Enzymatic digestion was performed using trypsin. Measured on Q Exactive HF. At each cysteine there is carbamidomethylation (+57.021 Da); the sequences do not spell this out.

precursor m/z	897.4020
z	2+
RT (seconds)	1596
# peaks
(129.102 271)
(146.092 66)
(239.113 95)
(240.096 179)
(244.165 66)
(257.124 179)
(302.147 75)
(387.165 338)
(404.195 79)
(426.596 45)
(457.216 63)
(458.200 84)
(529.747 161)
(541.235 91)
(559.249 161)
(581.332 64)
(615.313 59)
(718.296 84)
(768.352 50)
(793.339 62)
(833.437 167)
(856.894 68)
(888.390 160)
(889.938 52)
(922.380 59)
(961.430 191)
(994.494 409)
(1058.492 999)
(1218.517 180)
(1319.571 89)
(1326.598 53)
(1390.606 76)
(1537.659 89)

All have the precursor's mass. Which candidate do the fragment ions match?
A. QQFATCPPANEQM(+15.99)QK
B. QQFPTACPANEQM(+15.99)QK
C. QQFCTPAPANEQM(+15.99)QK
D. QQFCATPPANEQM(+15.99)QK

Answer: A
Matched ions (b and y): 10 for A, 6 for B, 6 for C and 8 for D.

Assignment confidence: confident
Explained peaks: {"y9": 1058.492, "y9-CH4SO": 994.494, "b3-NH3": 387.165, "y1-H2O": 129.102, "y8": 961.430, "y10": 1218.517, "b2-NH3": 240.096, "b2": 257.124, "y9++": 529.747, "b5-NH3": 559.249, "precursor-H2O++": 888.390, "b2-H2O": 239.113, "y11": 1319.571, "y13": 1537.659, "b4-NH3": 458.200, "b6-H2O": 718.296, "b3": 404.195, "y12": 1390.606, "b4-H2O": 457.216, "y6": 793.339, "y12-CH4SO": 1326.598}